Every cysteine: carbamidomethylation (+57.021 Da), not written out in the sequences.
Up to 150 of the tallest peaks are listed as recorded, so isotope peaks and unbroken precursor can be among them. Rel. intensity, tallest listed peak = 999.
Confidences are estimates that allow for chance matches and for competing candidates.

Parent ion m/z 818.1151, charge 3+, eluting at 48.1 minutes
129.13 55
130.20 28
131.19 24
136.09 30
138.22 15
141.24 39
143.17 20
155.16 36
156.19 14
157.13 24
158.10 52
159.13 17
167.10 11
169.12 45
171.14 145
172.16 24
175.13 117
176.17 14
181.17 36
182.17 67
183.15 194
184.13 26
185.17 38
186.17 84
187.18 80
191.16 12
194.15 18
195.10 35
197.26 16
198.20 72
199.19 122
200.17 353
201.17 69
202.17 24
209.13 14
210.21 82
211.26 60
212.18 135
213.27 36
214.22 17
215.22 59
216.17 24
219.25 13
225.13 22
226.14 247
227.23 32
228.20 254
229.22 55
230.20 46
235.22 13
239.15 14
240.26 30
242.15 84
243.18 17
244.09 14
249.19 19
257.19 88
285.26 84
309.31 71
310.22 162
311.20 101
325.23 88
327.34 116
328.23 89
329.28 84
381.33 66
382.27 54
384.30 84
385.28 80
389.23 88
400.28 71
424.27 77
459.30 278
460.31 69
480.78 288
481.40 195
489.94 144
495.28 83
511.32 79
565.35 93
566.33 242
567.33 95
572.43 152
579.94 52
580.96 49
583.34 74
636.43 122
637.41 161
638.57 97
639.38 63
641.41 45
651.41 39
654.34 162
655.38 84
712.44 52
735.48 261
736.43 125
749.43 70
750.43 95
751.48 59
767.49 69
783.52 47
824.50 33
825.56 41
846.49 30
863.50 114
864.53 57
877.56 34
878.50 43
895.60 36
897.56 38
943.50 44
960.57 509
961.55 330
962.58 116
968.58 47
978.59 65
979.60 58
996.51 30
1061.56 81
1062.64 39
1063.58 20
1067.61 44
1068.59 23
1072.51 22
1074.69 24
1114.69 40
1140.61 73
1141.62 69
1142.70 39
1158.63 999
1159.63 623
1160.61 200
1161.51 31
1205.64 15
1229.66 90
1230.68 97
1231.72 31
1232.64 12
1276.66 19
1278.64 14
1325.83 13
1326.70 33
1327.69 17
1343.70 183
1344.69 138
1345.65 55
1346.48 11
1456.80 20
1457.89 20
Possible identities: unidentified
Observed mass: 2451.323 Da

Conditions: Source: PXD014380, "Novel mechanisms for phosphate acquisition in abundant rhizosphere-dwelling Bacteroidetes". Source organism: Flavobacterium sp. 316. Experimental condition: strain: DSM2064 (UW101); treatment: phosphate replete; dose: 1.4 mM KH2PO4; medium: Minimal A medium with glucose. The digest was prepared with trypsin. The experiment used Orbitrap Fusion ETD as its mass spectrometer. Fragment m/z values are accurate only to about 0.5.